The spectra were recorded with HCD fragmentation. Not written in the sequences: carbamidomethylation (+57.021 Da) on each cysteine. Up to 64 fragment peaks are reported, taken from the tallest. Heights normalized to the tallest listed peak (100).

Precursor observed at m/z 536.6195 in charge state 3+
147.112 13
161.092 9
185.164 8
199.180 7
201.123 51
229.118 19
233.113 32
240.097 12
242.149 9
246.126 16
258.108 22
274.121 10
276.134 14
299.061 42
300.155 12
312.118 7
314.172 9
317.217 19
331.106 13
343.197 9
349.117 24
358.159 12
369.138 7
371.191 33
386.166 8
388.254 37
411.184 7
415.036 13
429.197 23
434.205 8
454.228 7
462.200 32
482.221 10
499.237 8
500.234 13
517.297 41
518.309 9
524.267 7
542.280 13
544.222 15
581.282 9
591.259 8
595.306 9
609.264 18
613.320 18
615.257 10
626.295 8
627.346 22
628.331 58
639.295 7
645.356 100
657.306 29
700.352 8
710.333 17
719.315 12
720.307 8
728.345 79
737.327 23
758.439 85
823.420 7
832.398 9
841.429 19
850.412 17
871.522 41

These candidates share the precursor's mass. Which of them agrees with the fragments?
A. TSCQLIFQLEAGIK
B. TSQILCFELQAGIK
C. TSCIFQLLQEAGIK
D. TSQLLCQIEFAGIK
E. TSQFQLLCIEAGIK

The peptide is TSCIFQLLQEAGIK (C).

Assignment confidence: very high
What each peak is: 147.11 = y1+ | 317.22 = y3+ | 388.25 = y4+ | 517.30 = y5+ | 645.36 = y6+ | 758.44 = y7+ | 871.52 = y8+ | 349.12 = b3+ | 462.20 = b4+ | 609.26 = b5+ | 737.33 = b6+ | 850.41 = b7+ | 627.35 = y6-H2O+ | 628.33 = y6-NH3+ | 314.17 = y6-H2O++ | 331.11 = b3-H2O+ | 591.26 = b5-H2O+ | 719.32 = b6-H2O+ | 720.31 = b6-NH3+ | 832.40 = b7-H2O+ | 161.09 = a2+ | 434.21 = a4+ | 240.10 = internal-QE-H2O | 242.15 = internal-QL | 246.13 = internal-CI-CO | 258.11 = internal-QE | 274.12 = internal-CI | 276.13 = internal-FQ | 371.19 = internal-LQE | 386.17 = internal-QEAG